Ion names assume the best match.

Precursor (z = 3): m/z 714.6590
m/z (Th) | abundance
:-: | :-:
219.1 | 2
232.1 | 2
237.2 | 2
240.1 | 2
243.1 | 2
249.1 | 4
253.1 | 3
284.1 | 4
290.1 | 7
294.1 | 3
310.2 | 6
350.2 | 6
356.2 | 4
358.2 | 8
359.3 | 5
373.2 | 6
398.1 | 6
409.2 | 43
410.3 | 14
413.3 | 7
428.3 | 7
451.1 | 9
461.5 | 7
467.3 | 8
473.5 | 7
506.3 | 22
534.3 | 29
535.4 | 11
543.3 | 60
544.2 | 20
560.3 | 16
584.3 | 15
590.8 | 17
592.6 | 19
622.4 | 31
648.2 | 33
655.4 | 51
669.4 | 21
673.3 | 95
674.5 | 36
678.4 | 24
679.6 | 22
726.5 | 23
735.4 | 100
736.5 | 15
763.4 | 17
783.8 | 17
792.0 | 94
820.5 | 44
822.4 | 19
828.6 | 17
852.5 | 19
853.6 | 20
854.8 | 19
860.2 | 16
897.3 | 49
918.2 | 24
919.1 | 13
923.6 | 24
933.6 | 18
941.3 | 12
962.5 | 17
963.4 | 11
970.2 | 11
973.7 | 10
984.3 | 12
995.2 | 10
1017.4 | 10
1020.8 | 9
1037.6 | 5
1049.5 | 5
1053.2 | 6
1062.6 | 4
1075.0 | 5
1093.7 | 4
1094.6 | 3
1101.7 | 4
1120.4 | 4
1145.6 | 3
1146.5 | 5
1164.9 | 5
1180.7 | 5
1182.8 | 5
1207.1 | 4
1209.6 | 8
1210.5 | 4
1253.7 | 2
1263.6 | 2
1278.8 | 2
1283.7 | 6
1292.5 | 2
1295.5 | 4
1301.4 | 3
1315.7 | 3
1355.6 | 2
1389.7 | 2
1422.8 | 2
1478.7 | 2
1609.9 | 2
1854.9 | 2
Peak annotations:
735.4	y12(2+)
673.3	b6
792.0	y13(2+)
655.4	y11(2+)
897.3	y15(2+)
820.5	y7
648.2	y5
534.3	y4
726.5	y12-H2O(2+)
853.6	b15(2+)
933.6	y8
962.5	b8
590.8	y10(2+)
763.4	y6
560.3	b5
984.3	b17(2+)
963.4	b8 iso1
970.2	y16(2+)
535.4	y4 iso1
1209.6	b10
467.3	y8(2+)
350.2	b3
1049.5	b9
1180.7	y10
1210.5	b10 iso1
Top hit: SDFPIIC(+57.02)ESC(+57.02)LGDNPYVR
Confidence: firm, 99%
Mass error: -0.3 ppm; Observed mass: 2140.955 Da; Residues the ladder does not order: S1-D2, P4-I5, Y16-V17

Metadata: The biological material was derived from Arabidopsis thaliana. Digest: trypsin. Mass spectrometer used: LTQ Orbitrap Velos. The fragment scans are low resolution (about ±0.5 m/z).